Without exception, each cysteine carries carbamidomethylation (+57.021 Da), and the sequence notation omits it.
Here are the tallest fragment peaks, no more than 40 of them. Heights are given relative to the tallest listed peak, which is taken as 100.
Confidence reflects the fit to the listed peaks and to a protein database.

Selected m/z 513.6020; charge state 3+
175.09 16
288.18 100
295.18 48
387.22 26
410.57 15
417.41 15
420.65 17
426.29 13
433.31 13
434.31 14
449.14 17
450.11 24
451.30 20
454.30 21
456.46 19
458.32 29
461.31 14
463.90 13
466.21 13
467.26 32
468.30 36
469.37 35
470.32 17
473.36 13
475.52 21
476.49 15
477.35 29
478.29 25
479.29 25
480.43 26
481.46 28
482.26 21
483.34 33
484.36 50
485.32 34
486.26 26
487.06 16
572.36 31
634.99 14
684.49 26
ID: KNHSLEEENAVLR (confidence 0.99)
Calculated monoisotopic mass: 1537.7849 Da
Bond coverage: 7 of 12
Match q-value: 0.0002
Protein's organism: Trypanosoma cruzi
Residues whose order the peaks leave open: K1-S4
Fragment annotation:
* 175.09 = y1+
* 288.18 = y2+
* 387.22 = y3+
* 458.32 = y4+
* 467.26 = b4+
* 480.43 = y8++
* 484.36 = b8++
* 572.36 = y5+

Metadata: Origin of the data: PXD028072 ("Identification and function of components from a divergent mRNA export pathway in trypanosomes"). The sample is from Trypanosoma cruzi Dm28c. Recorded for this sample: strain: Dm28c; genotype: wild type. The sample was digested using trypsin. The experiment used LTQ Orbitrap XL ETD as its mass spectrometer. Expect fragment mass errors of up to 0.5 m/z.